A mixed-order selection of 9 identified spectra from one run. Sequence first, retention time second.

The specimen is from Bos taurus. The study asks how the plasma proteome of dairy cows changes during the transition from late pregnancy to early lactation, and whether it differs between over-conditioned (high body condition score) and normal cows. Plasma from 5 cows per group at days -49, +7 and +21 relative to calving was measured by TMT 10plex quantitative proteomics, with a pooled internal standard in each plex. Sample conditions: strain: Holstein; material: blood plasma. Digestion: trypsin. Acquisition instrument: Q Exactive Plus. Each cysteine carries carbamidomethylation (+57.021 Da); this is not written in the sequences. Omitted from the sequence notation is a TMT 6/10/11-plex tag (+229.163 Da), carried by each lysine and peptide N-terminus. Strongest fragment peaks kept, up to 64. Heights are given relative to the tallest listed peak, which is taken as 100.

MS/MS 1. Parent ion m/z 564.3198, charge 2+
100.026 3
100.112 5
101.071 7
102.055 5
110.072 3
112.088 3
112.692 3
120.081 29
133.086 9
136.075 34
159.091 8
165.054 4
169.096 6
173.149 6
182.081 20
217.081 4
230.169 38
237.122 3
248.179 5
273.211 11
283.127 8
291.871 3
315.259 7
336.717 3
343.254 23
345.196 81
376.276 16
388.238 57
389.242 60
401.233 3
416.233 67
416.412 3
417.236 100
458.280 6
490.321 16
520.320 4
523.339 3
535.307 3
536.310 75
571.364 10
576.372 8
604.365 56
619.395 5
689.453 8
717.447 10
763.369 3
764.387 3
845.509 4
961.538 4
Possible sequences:
1. LFNIQTY, 99%
Fragment matches:
100.026 3 n/a
100.112 5 n/a
101.071 7 immonium Q
102.055 5 n/a
110.072 3 n/a
112.088 3 n/a
112.692 3 n/a
120.081 29 immonium F
133.086 9 n/a
136.075 34 immonium Y
159.091 8 n/a
165.054 4 n/a
169.096 6 n/a
173.149 6 n/a
182.081 20 y1
217.081 4 n/a
230.169 38 tag ion
237.122 3 n/a
248.179 5 n/a
273.211 11 n/a
283.127 8 y2
291.871 3 n/a
315.259 7 a1
336.717 3 n/a
343.254 23 b1
345.196 81 n/a
376.276 16 n/a
388.238 57 n/a
389.242 60 n/a
401.233 3 n/a
416.233 67 n/a
416.412 3 n/a
417.236 100 n/a
458.280 6 n/a
490.321 16 b2
520.320 4 n/a
523.339 3 n/a
535.307 3 n/a
536.310 75 n/a
571.364 10 n/a
576.372 8 a3
604.365 56 b3
619.395 5 n/a
689.453 8 a4
717.447 10 b4
763.369 3 n/a
764.387 3 n/a
845.509 4 b5
961.538 4 n/a
Retention time: 97.0 min

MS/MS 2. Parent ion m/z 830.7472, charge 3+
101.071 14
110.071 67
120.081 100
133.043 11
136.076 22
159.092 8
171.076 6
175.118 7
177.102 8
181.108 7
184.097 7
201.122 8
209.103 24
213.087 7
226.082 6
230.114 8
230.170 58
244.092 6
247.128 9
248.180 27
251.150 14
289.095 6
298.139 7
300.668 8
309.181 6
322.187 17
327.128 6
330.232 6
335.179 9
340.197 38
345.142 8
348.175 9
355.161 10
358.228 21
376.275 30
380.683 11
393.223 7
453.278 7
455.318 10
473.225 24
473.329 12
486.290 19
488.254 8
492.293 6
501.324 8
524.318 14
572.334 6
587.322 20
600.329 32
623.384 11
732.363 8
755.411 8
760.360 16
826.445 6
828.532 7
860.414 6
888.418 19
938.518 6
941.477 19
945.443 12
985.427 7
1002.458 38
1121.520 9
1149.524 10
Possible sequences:
1. QQNCQGGFSSTQDTVVALHAL, 99%
Fragment matches:
101.071 14 immonium Q
110.071 67 immonium H
120.081 100 immonium F
133.043 11 immonium C(cam)
136.076 22 n/a
159.092 8 n/a
171.076 6 n/a
175.118 7 n/a
177.102 8 n/a
181.108 7 HA-28 internal
184.097 7 n/a
201.122 8 TV internal
209.103 24 HA internal
213.087 7 n/a
226.082 6 n/a
230.114 8 TQ internal
230.170 58 tag ion
244.092 6 QD internal
247.128 9 n/a
248.180 27 n/a
251.150 14 LH internal
289.095 6 CQ internal
298.139 7 n/a
300.668 8 n/a
309.181 6 n/a
322.187 17 y3-18
327.128 6 TQD-18 internal
330.232 6 a1
335.179 9 n/a
340.197 38 y3
345.142 8 TQD internal
348.175 9 n/a
355.161 10 n/a
358.228 21 b1
376.275 30 n/a
380.683 11 n/a
393.223 7 ALHA internal
453.278 7 y4
455.318 10 n/a
473.225 24 n/a
473.329 12 n/a
486.290 19 b2
488.254 8 n/a
492.293 6 n/a
501.324 8 n/a
524.318 14 y5
572.334 6 a3
587.322 20 n/a
600.329 32 b3
623.384 11 y6
732.363 8 a4
755.411 8 n/a
760.360 16 b4
826.445 6 n/a
828.532 7 n/a
860.414 6 n/a
888.418 19 b5
938.518 6 y9
941.477 19 n/a
945.443 12 b6
985.427 7 b7-17
1002.458 38 b7
1121.520 9 n/a
1149.524 10 b8
Retention time: 78.2 min

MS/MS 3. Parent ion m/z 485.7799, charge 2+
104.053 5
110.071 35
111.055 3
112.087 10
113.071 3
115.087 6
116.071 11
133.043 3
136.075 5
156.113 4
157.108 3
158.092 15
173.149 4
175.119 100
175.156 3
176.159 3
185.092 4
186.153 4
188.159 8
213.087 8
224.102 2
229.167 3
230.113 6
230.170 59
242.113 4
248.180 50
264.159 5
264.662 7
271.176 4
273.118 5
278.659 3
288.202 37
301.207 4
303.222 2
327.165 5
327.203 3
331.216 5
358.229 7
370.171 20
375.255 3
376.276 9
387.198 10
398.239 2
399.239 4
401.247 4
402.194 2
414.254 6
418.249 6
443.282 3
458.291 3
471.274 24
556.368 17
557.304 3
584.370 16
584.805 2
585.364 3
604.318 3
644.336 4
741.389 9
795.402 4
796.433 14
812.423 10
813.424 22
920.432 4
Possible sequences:
1. PSGIPDR, 95%
Fragment matches:
104.053 5 n/a
110.071 35 n/a
111.055 3 n/a
112.087 10 immonium R-17
113.071 3 n/a
115.087 6 n/a
116.071 11 n/a
133.043 3 n/a
136.075 5 n/a
156.113 4 n/a
157.108 3 y1-18
158.092 15 y1-17
173.149 4 n/a
175.119 100 y1
175.156 3 n/a
176.159 3 n/a
185.092 4 n/a
186.153 4 n/a
188.159 8 n/a
213.087 8 n/a
224.102 2 n/a
229.167 3 n/a
230.113 6 n/a
230.170 59 tag ion
242.113 4 n/a
248.180 50 n/a
264.159 5 n/a
264.662 7 n/a
271.176 4 n/a
273.118 5 y2-17
278.659 3 n/a
288.202 37 n/a
301.207 4 n/a
303.222 2 n/a
327.165 5 n/a
327.203 3 n/a
331.216 5 n/a
358.229 7 n/a
370.171 20 y3-17
375.255 3 n/a
376.276 9 n/a
387.198 10 y3
398.239 2 n/a
399.239 4 n/a
401.247 4 n/a
402.194 2 n/a
414.254 6 b2
418.249 6 n/a
443.282 3 a3
458.291 3 n/a
471.274 24 b3
556.368 17 n/a
557.304 3 y5
584.370 16 n/a
584.805 2 n/a
585.364 3 n/a
604.318 3 n/a
644.336 4 y6
741.389 9 n/a
795.402 4 n/a
796.433 14 b6
812.423 10 n/a
813.424 22 n/a
920.432 4 n/a
Retention time: 43.5 min

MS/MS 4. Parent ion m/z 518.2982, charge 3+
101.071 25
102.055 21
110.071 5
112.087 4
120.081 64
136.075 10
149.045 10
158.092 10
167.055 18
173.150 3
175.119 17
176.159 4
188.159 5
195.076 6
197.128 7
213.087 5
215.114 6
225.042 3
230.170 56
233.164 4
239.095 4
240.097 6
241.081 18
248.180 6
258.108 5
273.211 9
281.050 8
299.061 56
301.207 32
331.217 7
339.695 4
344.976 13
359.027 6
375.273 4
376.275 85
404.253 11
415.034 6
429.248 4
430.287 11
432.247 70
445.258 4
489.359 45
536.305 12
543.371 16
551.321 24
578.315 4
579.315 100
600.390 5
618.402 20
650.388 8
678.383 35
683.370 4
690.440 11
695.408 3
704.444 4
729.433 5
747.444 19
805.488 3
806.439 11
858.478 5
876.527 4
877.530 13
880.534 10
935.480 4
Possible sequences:
1. AMFVQEELK, 99%
Fragment matches:
101.071 25 immonium Q
102.055 21 immonium E
110.071 5 n/a
112.087 4 n/a
120.081 64 immonium F
136.075 10 n/a
149.045 10 n/a
158.092 10 n/a
167.055 18 n/a
173.150 3 n/a
175.119 17 n/a
176.159 4 n/a
188.159 5 n/a
195.076 6 n/a
197.128 7 n/a
213.087 5 n/a
215.114 6 n/a
225.042 3 n/a
230.170 56 tag ion
233.164 4 n/a
239.095 4 n/a
240.097 6 QE-18 internal
241.081 18 n/a
248.180 6 n/a
258.108 5 QE internal
273.211 9 a1
281.050 8 n/a
299.061 56 n/a
301.207 32 b1
331.217 7 n/a
339.695 4 n/a
344.976 13 n/a
359.027 6 n/a
375.273 4 n/a
376.275 85 y1
404.253 11 a2
415.034 6 n/a
429.248 4 y5-18^2
430.287 11 n/a
432.247 70 b2
445.258 4 n/a
489.359 45 y2
536.305 12 n/a
543.371 16 n/a
551.321 24 a3
578.315 4 n/a
579.315 100 b3
600.390 5 y3-18
618.402 20 y3
650.388 8 a4
678.383 35 b4
683.370 4 n/a
690.440 11 n/a
695.408 3 n/a
704.444 4 n/a
729.433 5 y4-18
747.444 19 y4
805.488 3 n/a
806.439 11 b5
858.478 5 y5-17
876.527 4 n/a
877.530 13 n/a
880.534 10 n/a
935.480 4 b6
Retention time: 75.4 min

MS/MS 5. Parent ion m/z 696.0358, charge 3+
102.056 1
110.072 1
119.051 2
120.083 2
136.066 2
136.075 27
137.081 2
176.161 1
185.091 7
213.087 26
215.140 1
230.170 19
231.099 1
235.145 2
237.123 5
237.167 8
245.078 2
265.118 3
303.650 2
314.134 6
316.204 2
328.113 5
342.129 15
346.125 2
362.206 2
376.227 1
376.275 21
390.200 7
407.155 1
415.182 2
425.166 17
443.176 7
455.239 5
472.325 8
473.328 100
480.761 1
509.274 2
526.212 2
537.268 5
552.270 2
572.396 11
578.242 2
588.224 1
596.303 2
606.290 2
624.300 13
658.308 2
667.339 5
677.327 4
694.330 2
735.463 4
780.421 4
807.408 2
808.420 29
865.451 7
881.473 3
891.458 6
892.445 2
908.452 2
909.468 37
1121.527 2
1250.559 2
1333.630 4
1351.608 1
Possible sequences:
1. CFSALTPDETYVPK, 99%
Fragment matches:
102.056 1 n/a
110.072 1 n/a
119.051 2 n/a
120.083 2 immonium F
136.066 2 n/a
136.075 27 immonium Y
137.081 2 immonium Y isotope
176.161 1 n/a
185.091 7 PD-28 internal
213.087 26 PD internal
215.140 1 LT internal
230.170 19 tag ion
231.099 1 ET internal
235.145 2 n/a
237.123 5 TY-28 internal
237.167 8 y2^2
245.078 2 DE internal
265.118 3 TY internal
303.650 2 n/a
314.134 6 TPD internal
316.204 2 n/a
328.113 5 DET-18 internal
342.129 15 PDE internal
346.125 2 DET internal
362.206 2 a1
376.227 1 n/a
376.275 21 y1
390.200 7 b1
407.155 1 n/a
415.182 2 n/a
425.166 17 n/a
443.176 7 TPDE internal
455.239 5 n/a
472.325 8 n/a
473.328 100 y2
480.761 1 n/a
509.274 2 a2
526.212 2 n/a
537.268 5 b2
552.270 2 n/a
572.396 11 y3
578.242 2 n/a
588.224 1 n/a
596.303 2 a3
606.290 2 b3-18
624.300 13 b3
658.308 2 n/a
667.339 5 n/a
677.327 4 b4-18
694.330 2 n/a
735.463 4 y4
780.421 4 a5
807.408 2 n/a
808.420 29 b5
865.451 7 n/a
881.473 3 a6
891.458 6 b6-18
892.445 2 n/a
908.452 2 n/a
909.468 37 b6
1121.527 2 n/a
1250.559 2 n/a
1333.630 4 b10-18
1351.608 1 n/a
Retention time: 79.7 min

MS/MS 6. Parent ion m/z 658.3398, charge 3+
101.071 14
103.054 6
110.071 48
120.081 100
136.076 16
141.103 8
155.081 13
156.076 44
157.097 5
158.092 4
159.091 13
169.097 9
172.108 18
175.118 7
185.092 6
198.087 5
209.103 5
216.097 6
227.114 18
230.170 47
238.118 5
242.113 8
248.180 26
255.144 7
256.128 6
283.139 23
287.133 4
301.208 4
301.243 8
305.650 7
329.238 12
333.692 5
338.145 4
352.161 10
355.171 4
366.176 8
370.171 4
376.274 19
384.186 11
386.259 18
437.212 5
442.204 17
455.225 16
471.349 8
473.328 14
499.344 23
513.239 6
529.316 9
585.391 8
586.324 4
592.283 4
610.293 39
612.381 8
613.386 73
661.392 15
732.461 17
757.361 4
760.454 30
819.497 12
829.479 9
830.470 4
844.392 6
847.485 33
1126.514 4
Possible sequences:
1. VGLNFSPGQSFPASQAH, 99%
Fragment matches:
101.071 14 immonium Q
103.054 6 n/a
110.071 48 immonium H
120.081 100 immonium F
136.076 16 n/a
141.103 8 PA-28 internal
155.081 13 PG internal
156.076 44 y1
157.097 5 SP-28 internal
158.092 4 n/a
159.091 13 n/a
169.097 9 PA internal
172.108 18 n/a
175.118 7 n/a
185.092 6 SP internal
198.087 5 QS-18 internal
209.103 5 y2-18
216.097 6 QS internal
227.114 18 y2
230.170 47 tag ion
238.118 5 PAS-18 internal
242.113 8 SPG internal
248.180 26 n/a
255.144 7 n/a
256.128 6 PAS internal
283.139 23 PGQ internal
287.133 4 ASQ internal
301.208 4 n/a
301.243 8 a1
305.650 7 y6^2
329.238 12 b1
333.692 5 n/a
338.145 4 y3-17
352.161 10 n/a
355.171 4 y3
366.176 8 n/a
370.171 4 SPGQ internal
376.274 19 n/a
384.186 11 PASQ internal
386.259 18 b2
437.212 5 n/a
442.204 17 y4
455.225 16 PASQA internal
471.349 8 a3
473.328 14 n/a
499.344 23 b3
513.239 6 y5
529.316 9 n/a
585.391 8 a4
586.324 4 n/a
592.283 4 y6-18
610.293 39 y6
612.381 8 n/a
613.386 73 b4
661.392 15 n/a
732.461 17 a5
757.361 4 y7
760.454 30 b5
819.497 12 n/a
829.479 9 b6-18
830.470 4 n/a
844.392 6 y8
847.485 33 b6
1126.514 4 n/a
Retention time: 78.8 min

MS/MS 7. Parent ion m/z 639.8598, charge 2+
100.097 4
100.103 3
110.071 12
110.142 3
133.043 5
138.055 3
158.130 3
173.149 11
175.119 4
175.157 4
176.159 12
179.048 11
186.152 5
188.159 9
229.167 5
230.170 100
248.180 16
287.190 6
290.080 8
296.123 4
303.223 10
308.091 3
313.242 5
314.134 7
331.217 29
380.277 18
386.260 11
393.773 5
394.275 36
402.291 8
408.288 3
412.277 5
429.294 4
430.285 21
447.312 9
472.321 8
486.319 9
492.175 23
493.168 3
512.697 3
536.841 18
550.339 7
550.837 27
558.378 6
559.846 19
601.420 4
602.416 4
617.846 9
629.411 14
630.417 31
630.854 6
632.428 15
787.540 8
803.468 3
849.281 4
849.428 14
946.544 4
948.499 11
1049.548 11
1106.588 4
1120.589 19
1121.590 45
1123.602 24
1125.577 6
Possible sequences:
1. TVKPSEC, 90%
Fragment matches:
100.097 4 n/a
100.103 3 n/a
110.071 12 n/a
110.142 3 n/a
133.043 5 immonium C(cam)
138.055 3 n/a
158.130 3 n/a
173.149 11 n/a
175.119 4 n/a
175.157 4 n/a
176.159 12 n/a
179.048 11 y1
186.152 5 n/a
188.159 9 n/a
229.167 5 n/a
230.170 100 tag ion
248.180 16 n/a
287.190 6 n/a
290.080 8 y2-18
296.123 4 PSE-18 internal
303.223 10 a1
308.091 3 y2
313.242 5 n/a
314.134 7 PSE internal
331.217 29 b1
380.277 18 n/a
386.260 11 n/a
393.773 5 n/a
394.275 36 n/a
402.291 8 a2
408.288 3 n/a
412.277 5 b2-18
429.294 4 n/a
430.285 21 b2
447.312 9 n/a
472.321 8 n/a
486.319 9 b5^2
492.175 23 y4
493.168 3 n/a
512.697 3 n/a
536.841 18 n/a
550.339 7 n/a
550.837 27 b6^2
558.378 6 n/a
559.846 19 n/a
601.420 4 n/a
602.416 4 n/a
617.846 9 n/a
629.411 14 n/a
630.417 31 n/a
630.854 6 precursor-18^2
632.428 15 n/a
787.540 8 b3
803.468 3 n/a
849.281 4 n/a
849.428 14 y5
946.544 4 n/a
948.499 11 y6
1049.548 11 n/a
1106.588 4 n/a
1120.589 19 n/a
1121.590 45 n/a
1123.602 24 n/a
1125.577 6 n/a
Retention time: 43.7 min

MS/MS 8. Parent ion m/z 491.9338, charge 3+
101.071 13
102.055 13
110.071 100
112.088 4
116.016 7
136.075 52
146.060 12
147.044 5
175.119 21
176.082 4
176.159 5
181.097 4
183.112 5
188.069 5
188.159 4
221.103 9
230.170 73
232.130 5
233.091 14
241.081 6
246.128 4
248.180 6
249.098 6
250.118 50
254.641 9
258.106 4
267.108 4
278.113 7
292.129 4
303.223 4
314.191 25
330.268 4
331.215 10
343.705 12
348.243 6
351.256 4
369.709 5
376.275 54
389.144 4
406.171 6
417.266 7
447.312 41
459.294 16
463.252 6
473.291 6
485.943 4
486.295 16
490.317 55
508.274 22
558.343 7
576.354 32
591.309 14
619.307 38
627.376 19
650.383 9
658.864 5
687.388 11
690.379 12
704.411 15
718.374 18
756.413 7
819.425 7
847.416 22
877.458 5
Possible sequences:
1. TCQVEHNK, 99%
Fragment matches:
101.071 13 immonium Q
102.055 13 immonium E
110.071 100 immonium H
112.088 4 n/a
116.016 7 n/a
136.075 52 n/a
146.060 12 n/a
147.044 5 n/a
175.119 21 n/a
176.082 4 n/a
176.159 5 n/a
181.097 4 n/a
183.112 5 n/a
188.069 5 n/a
188.159 4 n/a
221.103 9 n/a
230.170 73 tag ion
232.130 5 n/a
233.091 14 n/a
241.081 6 n/a
246.128 4 n/a
248.180 6 n/a
249.098 6 n/a
250.118 50 n/a
254.641 9 n/a
258.106 4 n/a
267.108 4 n/a
278.113 7 n/a
292.129 4 n/a
303.223 4 a1
314.191 25 y3^2
330.268 4 n/a
331.215 10 b1
343.705 12 n/a
348.243 6 n/a
351.256 4 n/a
369.709 5 y4-18^2
376.275 54 y1
389.144 4 n/a
406.171 6 n/a
417.266 7 n/a
447.312 41 n/a
459.294 16 n/a
463.252 6 a2
473.291 6 y2-17
485.943 4 n/a
486.295 16 n/a
490.317 55 y2
508.274 22 n/a
558.343 7 n/a
576.354 32 n/a
591.309 14 a3
619.307 38 b3
627.376 19 y3
650.383 9 n/a
658.864 5 n/a
687.388 11 n/a
690.379 12 a4
704.411 15 n/a
718.374 18 b4
756.413 7 y4
819.425 7 a5
847.416 22 b5
877.458 5 n/a
Retention time: 30.8 min

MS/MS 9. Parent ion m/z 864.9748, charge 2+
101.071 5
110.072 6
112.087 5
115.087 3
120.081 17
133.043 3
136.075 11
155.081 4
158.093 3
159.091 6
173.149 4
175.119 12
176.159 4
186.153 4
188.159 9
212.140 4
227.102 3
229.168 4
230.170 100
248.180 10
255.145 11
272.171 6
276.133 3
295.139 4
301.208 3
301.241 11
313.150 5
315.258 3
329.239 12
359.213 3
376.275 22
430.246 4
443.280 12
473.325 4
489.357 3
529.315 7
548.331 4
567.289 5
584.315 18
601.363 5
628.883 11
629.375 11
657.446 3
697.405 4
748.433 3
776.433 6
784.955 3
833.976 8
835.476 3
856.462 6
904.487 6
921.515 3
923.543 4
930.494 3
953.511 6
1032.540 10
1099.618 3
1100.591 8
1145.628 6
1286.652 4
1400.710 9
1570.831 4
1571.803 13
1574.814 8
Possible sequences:
1. VNWFQQIPGSAPR, 99%
Fragment matches:
101.071 5 immonium Q
110.072 6 n/a
112.087 5 immonium R-17
115.087 3 n/a
120.081 17 immonium F
133.043 3 n/a
136.075 11 n/a
155.081 4 n/a
158.093 3 y1-17
159.091 6 immonium W
173.149 4 n/a
175.119 12 y1
176.159 4 n/a
186.153 4 n/a
188.159 9 n/a
212.140 4 n/a
227.102 3 n/a
229.168 4 n/a
230.170 100 tag ion
248.180 10 n/a
255.145 11 y2-17
272.171 6 y2
276.133 3 n/a
295.139 4 n/a
301.208 3 n/a
301.241 11 a1
313.150 5 PGSA internal
315.258 3 n/a
329.239 12 b1
359.213 3 n/a
376.275 22 n/a
430.246 4 y4
443.280 12 b2
473.325 4 n/a
489.357 3 n/a
529.315 7 n/a
548.331 4 n/a
567.289 5 y6-17
584.315 18 y6
601.363 5 a3
628.883 11 n/a
629.375 11 n/a
657.446 3 n/a
697.405 4 y7
748.433 3 a4
776.433 6 b4
784.955 3 n/a
833.976 8 n/a
835.476 3 n/a
856.462 6 precursor-17^2
904.487 6 b5
921.515 3 n/a
923.543 4 n/a
930.494 3 n/a
953.511 6 y9
1032.540 10 b6
1099.618 3 n/a
1100.591 8 y10
1145.628 6 b7
1286.652 4 y11
1400.710 9 y12
1570.831 4 n/a
1571.803 13 n/a
1574.814 8 n/a
Retention time: 83.8 min